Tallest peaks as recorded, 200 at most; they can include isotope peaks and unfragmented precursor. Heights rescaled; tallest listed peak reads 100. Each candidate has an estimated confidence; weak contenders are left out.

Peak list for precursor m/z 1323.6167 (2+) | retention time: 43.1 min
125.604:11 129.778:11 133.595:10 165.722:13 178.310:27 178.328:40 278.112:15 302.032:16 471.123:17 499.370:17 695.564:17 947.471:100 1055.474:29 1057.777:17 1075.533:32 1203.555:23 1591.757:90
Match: NYTTVAQNYPYQQQPQQQQYR - about even
Observed mass: 2645.219 Da
Peak assignments: 947.471: y7, 1591.757: y12, 1075.533: y8, 1055.474: b9, 278.112: b2

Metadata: Species in the dataset: Yarrowia lipolytica and Rhodotorula toruloides. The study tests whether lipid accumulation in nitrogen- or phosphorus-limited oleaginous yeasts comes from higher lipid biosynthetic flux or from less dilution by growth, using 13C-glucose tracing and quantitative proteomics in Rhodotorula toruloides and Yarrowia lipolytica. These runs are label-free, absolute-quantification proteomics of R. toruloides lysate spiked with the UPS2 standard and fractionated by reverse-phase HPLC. Experimental condition: strain: IFO0880; material: cells; method: label-free data-dependent acquisition, Orbitrap Fusion Lumos. Enzyme used for proteolysis: trypsin. Fragmentation method: HCD.